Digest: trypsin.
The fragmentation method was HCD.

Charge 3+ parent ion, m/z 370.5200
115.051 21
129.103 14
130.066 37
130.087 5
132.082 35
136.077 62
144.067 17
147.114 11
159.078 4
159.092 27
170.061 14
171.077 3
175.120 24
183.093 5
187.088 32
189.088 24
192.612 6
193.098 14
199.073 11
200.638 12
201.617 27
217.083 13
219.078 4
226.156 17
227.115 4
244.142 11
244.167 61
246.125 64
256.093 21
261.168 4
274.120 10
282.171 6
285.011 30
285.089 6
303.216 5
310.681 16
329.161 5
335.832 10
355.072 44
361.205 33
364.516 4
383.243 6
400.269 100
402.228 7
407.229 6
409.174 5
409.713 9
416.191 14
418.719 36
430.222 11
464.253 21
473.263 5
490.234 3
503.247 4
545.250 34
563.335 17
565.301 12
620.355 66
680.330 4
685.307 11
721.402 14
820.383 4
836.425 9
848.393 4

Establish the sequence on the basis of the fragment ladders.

A precursor at m/z 370.5200 with charge 3+ means a neutral mass of 1108.538 Da.

Reading from the C-terminal end, the y series starts at water plus a proton (19.018):
y1 175.120: +156.102 = R
y2 303.216: +128.096 = K
y3 400.269: +97.053 = P
y4 563.335: +163.066 = Y
y5 620.355: +57.020 = G
y6 721.402: +101.047 = T
y7 836.425: +115.023 = D
Final y -> MH+: 273.12 = a gap (could be C(+57.02) + L/I, or S + W, in either order)

Combined: {273.12}DTGYPKR. These steps give only the mass of each gap.

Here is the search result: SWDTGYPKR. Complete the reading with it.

273.12 Da is SW, whose residues add up to 273.111.
Its calculated mass is 1108.530 Da, and the precursor gives 1108.538.

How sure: 0.99
Fragment assignments: 136.077 imm(Y), 159.078 int TG, 159.092 imm(W), 175.120 y1, 189.088 int DT-CO, 199.073 int DT-H2O, 200.638 y3^2, 217.083 int DT, 226.156 int PK, 246.125 a2, 274.120 b2, 282.171 y4^2, 303.216 y2, 310.681 y5^2, 361.205 y6^2, 364.516 p-H2O^3, 383.243 y3-NH3, 400.269 y3, 409.713 y7-H2O^2, 418.719 y7^2, 503.247 y8-NH3^2, 563.335 y4, 620.355 y5, 721.402 y6, 836.425 y7